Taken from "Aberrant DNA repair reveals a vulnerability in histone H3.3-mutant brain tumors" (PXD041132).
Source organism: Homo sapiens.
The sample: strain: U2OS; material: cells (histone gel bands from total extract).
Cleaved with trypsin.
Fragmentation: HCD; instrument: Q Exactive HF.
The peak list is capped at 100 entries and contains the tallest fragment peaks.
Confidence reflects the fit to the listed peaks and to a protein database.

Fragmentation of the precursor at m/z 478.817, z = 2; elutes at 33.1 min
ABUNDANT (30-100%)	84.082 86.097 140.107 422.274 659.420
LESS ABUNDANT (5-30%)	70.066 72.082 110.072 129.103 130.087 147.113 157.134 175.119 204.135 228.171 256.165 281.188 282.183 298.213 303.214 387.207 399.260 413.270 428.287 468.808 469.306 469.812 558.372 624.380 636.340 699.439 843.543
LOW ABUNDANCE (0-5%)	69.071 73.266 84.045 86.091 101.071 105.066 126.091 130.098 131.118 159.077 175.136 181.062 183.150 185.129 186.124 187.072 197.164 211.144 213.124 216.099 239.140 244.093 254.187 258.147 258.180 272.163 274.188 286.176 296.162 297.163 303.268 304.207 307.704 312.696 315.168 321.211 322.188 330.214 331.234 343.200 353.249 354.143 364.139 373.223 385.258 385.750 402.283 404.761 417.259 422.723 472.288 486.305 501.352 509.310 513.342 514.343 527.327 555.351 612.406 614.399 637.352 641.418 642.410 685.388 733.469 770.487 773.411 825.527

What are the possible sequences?
1. IK[+56.0262]TGVVKR | 0.90

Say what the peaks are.
72.082: V immonium
84.082: K-NH3 immonium
86.097: L/I immonium
159.077: int. TG
175.119: y1
228.171: int. VK
256.165: int. GVV
258.147: int. TGV
258.180: int. K[+56.0262]T-CO
281.188: b2-NH3
286.176: int. K[+56.0262]T
298.213: b2
303.214: y2
321.211: y6-H2O^2
330.214: y6^2
343.200: int. K[+56.0262]TG
385.258: y3-NH3
399.260: b3
402.283: y3
413.270: y7-H2O^2
422.274: y7^2
469.812: precursor-H2O^2
501.352: y4
555.351: b5
558.372: y5
659.420: y6
825.527: y7-H2O
843.543: y7

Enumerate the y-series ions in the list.
y1, y2, y3, y4, y5, y6 and y7.

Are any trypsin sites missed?
The count is 1, after K7.